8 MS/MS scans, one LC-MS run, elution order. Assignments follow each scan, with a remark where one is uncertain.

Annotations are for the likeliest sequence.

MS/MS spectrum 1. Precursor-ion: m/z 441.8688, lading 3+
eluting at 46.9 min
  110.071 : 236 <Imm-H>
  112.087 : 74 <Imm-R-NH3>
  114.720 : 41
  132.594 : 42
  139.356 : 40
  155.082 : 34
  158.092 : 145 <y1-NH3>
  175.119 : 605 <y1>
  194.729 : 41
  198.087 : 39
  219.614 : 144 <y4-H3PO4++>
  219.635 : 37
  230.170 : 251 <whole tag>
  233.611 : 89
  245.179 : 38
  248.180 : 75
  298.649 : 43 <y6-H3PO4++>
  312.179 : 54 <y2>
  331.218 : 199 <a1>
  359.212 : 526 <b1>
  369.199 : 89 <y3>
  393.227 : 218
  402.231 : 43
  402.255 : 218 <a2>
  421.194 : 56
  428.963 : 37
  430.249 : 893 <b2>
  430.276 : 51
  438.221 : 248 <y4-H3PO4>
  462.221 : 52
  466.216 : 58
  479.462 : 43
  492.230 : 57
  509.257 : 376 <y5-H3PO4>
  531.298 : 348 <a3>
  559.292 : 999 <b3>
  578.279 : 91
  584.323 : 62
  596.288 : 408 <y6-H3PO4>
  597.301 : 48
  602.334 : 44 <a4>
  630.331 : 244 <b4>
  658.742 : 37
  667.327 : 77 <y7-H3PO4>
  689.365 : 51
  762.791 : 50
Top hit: (+229.16)-EAEASAS(+79.97)GHR
Estimated confidence: firm
Mods: a TMT 6/10/11-plex tag on the N-terminus and phosphorylation on S7
Chemical formula: C47[13C]4H84N16[15N]O22P
Explained intensity: 81%
Taxon: Chlamydomonas reinhardtii
Residues the ladder does not order: S5-S7

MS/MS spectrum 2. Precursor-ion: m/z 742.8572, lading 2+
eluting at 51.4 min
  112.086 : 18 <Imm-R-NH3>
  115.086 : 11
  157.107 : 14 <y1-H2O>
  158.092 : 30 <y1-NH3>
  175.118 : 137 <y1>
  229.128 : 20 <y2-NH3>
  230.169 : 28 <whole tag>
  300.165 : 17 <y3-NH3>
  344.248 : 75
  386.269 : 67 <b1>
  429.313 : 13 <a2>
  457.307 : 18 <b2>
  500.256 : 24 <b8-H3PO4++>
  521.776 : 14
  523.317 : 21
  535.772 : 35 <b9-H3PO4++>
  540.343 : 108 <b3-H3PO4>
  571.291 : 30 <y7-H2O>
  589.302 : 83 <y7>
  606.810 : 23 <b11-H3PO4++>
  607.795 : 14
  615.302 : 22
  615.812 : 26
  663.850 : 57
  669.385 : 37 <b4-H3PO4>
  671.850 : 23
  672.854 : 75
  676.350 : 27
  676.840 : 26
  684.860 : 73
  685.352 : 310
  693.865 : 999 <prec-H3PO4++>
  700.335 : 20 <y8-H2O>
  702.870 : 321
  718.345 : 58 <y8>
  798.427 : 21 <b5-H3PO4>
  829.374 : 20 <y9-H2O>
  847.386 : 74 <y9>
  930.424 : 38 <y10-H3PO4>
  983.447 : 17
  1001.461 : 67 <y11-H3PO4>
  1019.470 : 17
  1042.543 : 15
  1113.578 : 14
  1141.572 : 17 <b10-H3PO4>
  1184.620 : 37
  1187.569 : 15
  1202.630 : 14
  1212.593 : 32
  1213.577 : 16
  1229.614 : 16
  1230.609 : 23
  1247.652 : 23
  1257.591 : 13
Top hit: (+229.16)-RAT(+79.97)EEGSGAAAR
Estimated confidence: firm
Mods: a TMT 6/10/11-plex tag on the N-terminus and phosphorylation on T3
Chemical formula: C53[13C]4H99N19[15N]O24P
Explained intensity: 60%
Residues the ladder does not order: G6-A11

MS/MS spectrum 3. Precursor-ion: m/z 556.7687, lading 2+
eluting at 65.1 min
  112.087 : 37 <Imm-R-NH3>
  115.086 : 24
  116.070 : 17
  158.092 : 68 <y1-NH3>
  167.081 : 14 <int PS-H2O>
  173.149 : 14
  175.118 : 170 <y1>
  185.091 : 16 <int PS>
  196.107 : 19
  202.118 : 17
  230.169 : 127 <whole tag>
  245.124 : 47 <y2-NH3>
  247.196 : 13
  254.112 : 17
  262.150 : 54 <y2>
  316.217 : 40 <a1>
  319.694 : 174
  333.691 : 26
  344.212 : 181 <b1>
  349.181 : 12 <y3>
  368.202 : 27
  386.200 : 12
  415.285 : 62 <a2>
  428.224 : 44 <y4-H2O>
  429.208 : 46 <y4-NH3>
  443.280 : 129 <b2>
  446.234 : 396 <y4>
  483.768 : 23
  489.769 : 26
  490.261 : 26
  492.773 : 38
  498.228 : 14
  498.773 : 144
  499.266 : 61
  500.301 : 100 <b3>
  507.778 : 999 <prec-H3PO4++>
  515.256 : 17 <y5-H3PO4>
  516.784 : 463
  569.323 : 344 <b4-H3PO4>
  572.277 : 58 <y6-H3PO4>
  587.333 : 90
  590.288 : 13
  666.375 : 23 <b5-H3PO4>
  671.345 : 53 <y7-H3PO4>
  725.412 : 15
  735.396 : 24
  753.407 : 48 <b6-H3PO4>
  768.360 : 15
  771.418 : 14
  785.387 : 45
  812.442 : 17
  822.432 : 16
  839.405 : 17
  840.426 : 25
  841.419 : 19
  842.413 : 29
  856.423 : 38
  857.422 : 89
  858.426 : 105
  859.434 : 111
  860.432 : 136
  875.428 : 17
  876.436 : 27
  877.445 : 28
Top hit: (+229.16)-NVGS(+79.97)PSSR
Estimated confidence: firm
Mods: a TMT 6/10/11-plex tag on the N-terminus and phosphorylation on S4
Chemical formula: C39[13C]4H75N13[15N]O18P
Explained intensity: 60%
Taxon: Chlamydomonas reinhardtii
Residues the ladder does not order: none

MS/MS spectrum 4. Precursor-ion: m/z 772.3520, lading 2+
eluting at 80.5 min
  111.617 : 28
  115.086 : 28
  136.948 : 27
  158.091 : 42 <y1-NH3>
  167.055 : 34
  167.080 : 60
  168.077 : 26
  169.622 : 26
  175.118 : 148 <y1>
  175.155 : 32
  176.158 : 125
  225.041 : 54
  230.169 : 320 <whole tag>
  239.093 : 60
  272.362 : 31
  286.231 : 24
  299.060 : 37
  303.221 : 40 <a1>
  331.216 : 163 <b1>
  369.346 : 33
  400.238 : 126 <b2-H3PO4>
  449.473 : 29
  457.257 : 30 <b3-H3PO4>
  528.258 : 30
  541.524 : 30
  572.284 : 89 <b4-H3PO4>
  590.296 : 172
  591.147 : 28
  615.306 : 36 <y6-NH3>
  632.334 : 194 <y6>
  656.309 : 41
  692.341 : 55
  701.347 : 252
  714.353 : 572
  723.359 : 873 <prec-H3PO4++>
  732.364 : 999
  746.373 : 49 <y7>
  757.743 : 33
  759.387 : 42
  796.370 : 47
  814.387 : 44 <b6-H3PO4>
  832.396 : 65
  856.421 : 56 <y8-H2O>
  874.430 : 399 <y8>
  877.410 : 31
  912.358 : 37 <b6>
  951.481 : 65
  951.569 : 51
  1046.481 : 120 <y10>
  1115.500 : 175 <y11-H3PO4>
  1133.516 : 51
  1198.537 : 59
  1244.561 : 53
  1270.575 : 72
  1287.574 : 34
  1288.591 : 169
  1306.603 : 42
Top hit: (+229.16)-TS(+79.97)GDQNPSVSSR
Estimated confidence: firm
Mods: a TMT 6/10/11-plex tag on the N-terminus and phosphorylation on S2
Chemical formula: C55[13C]4H100N18[15N]O27P
Explained intensity: 45%
Taxon: Chlamydomonas reinhardtii
Residues the ladder does not order: G3-D4, P7-S11

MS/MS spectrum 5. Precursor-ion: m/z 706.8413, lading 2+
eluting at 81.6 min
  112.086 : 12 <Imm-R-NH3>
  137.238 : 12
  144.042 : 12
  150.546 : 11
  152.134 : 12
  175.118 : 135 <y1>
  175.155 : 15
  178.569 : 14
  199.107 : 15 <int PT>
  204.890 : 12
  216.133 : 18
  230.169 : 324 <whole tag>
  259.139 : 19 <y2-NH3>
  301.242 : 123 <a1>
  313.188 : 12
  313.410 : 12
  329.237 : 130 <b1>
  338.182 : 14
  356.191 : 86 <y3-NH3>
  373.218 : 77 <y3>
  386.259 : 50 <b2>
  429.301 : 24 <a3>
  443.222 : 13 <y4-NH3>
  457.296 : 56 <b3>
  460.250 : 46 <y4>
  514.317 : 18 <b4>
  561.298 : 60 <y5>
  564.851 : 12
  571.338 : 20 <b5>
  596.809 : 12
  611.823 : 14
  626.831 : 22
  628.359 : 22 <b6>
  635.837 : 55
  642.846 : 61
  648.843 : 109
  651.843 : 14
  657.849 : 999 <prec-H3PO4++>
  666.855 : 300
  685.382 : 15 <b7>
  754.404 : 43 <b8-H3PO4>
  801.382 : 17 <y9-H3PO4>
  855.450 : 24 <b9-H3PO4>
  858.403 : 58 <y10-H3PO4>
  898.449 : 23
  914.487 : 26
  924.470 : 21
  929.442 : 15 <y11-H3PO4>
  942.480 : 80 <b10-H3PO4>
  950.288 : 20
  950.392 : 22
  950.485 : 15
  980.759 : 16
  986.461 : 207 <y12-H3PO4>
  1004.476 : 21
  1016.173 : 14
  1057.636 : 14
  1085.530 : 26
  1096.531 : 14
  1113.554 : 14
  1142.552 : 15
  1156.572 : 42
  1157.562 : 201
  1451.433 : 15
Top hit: (+229.16)-VGAGGGGS(+79.97)TSPTR
Estimated confidence: firm
Mods: a TMT 6/10/11-plex tag on the N-terminus and phosphorylation on S8
Chemical formula: C51[13C]4H95N17[15N]O23P
Explained intensity: 68%
Taxon: Chlamydomonas reinhardtii
Residues the ladder does not order: P11-T12

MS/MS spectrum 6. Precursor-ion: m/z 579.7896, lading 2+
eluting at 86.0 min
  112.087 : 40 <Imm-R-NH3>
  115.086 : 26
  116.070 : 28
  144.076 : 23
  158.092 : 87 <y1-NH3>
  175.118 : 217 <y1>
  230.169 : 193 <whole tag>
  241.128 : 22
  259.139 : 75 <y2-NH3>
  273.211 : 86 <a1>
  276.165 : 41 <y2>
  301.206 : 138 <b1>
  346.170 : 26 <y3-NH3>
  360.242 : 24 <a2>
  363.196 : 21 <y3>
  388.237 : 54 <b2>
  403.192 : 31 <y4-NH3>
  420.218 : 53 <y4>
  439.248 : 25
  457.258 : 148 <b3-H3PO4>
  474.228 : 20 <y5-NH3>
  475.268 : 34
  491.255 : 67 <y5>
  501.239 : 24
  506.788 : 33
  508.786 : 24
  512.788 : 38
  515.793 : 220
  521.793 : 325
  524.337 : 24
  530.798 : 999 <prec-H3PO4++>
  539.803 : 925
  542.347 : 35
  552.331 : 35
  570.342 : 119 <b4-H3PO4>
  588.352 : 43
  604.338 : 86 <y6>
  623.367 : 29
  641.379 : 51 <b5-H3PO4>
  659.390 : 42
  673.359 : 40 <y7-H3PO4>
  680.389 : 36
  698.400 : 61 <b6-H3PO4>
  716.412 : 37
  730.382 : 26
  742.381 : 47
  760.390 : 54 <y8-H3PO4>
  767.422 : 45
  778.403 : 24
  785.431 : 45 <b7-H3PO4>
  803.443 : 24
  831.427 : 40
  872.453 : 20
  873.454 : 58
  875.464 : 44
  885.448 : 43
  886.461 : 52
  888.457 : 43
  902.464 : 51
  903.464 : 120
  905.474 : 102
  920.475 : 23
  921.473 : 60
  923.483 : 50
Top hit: (+229.16)-ASS(+79.97)IAGSTR
Estimated confidence: firm
Mods: a TMT 6/10/11-plex tag on the N-terminus and phosphorylation on S3
Chemical formula: C41[13C]4H81N13[15N]O19P
Explained intensity: 49%
Taxon: Chlamydomonas reinhardtii
Residues the ladder does not order: none

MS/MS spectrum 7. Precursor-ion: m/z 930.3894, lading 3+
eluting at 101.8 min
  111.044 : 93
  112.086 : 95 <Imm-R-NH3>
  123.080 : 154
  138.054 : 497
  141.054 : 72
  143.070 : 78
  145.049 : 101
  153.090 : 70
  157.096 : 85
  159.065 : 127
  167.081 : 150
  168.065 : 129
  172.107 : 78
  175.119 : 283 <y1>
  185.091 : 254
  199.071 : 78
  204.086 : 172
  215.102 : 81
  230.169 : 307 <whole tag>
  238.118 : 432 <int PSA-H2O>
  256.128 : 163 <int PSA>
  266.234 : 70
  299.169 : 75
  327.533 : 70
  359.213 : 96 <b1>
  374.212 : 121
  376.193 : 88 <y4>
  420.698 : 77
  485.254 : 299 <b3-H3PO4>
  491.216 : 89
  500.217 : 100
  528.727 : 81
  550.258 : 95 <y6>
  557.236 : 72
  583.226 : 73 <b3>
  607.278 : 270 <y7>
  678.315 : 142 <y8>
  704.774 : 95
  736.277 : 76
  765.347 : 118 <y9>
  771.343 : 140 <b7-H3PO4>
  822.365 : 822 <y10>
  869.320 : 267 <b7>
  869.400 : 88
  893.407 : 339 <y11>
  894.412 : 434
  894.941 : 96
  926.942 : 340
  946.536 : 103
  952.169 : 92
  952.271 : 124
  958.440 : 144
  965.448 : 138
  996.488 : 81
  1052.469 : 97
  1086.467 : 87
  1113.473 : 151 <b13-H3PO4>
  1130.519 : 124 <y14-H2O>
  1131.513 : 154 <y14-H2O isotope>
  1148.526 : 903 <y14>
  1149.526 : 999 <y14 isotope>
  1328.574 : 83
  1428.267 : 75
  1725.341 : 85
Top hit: (+229.16)-EGS(+79.97)GGGDGGGGGGVDSEPSAAGSAGSSGSGR
Estimated confidence: good
Mods: a TMT 6/10/11-plex tag on the N-terminus and phosphorylation on S3
Chemical formula: C100[13C]4H167N35[15N]O52P
Explained intensity: 55%
Taxon: Chlamydomonas reinhardtii
Residues the ladder does not order: G2-S3, G4-D7, G8-E17, P18-A20, G28-G30

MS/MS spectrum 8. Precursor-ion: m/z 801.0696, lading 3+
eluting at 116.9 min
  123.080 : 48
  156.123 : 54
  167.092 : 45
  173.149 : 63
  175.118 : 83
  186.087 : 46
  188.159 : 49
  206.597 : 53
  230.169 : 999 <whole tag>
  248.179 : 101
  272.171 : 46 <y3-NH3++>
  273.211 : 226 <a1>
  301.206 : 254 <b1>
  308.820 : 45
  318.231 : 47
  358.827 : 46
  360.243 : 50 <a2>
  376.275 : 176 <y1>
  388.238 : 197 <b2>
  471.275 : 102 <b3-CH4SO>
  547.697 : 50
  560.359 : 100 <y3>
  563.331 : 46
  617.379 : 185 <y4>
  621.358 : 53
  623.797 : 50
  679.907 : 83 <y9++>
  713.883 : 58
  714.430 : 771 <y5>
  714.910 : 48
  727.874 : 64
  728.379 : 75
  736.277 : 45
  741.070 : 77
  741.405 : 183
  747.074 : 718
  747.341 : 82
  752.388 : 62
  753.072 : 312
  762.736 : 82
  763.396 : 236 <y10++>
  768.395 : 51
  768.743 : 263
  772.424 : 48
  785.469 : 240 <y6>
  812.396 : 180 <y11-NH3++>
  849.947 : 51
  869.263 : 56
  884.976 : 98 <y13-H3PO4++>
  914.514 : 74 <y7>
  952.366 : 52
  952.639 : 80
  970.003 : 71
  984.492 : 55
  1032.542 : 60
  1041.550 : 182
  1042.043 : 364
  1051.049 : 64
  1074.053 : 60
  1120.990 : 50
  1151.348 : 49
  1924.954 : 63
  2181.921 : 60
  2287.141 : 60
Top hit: (+229.16)-ASM(+15.99)PEDS(+79.97)SK(+229.16)EAPGPSK(+229.16)
Estimated confidence: fair
Other contenders: (+229.16)-ASM(+15.99)PEDSS(+79.97)K(+229.16)EAPGPSK(+229.16) - speculative
These differ only in where the modification sits.
Taxon: Chlamydomonas reinhardtii

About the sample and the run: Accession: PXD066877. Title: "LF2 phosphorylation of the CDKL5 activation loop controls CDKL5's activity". Sample origin: Chlamydomonas reinhardtii. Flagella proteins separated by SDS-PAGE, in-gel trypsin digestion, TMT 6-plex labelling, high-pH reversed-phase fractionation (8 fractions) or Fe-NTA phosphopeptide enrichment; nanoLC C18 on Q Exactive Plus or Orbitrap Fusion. Recorded for this sample: method: TMT 6-plex, Q Exactive Plus. The proteins underwent trypsin digestion. The method of fragmentation was HCD.